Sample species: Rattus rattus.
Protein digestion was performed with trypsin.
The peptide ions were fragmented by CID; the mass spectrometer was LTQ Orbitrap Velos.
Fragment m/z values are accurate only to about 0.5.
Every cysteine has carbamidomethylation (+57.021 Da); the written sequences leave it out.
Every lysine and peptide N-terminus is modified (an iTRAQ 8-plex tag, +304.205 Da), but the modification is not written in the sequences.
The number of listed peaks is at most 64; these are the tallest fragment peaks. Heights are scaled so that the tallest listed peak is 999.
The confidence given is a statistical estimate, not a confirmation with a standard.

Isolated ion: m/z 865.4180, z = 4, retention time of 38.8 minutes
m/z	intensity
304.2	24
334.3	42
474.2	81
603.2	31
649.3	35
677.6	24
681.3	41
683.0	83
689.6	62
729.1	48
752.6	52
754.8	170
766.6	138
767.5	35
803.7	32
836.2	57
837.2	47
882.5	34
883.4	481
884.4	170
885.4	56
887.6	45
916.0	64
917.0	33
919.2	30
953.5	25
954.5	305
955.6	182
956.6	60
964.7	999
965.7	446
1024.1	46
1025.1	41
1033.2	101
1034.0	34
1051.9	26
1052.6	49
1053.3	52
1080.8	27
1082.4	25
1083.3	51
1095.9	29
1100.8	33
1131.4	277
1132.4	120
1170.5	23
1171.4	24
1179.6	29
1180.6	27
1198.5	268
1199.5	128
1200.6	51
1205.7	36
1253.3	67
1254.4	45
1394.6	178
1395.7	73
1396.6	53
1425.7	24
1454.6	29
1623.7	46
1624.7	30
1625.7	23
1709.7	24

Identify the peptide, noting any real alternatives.
* SCESDAPFPVHPGTSECCTKEGLER: 90%

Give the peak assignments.
964.7 y14++
883.4 b5+
954.5 b6+
1131.4 y17++
1198.5 b8+
955.6 b6+ 13C
1394.6 b10+
754.8 y17+++
884.4 b5+ 13C
766.6 b11++
1199.5 b8+ 13C
1033.2 y15++
683.0 y15-H2O+++
474.2 y4+
1395.7 b10+ 13C
1253.3 y19++
916.0 y13++
1024.1 y15-H2O++
887.6 y12++
681.3 b3+
603.2 y5+
304.2 y2+
1170.5 a8+

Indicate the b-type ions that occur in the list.
b3, b5, b6, b8, b10 and b11.

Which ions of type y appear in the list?
y2, y4, y5, y12, y13, y14, y15, y17 and y19.

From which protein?
Vitamin D-binding protein (Gc, P04276, Rattus norvegicus), residues 95 to 119.

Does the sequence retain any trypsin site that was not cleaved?
1, located after K20.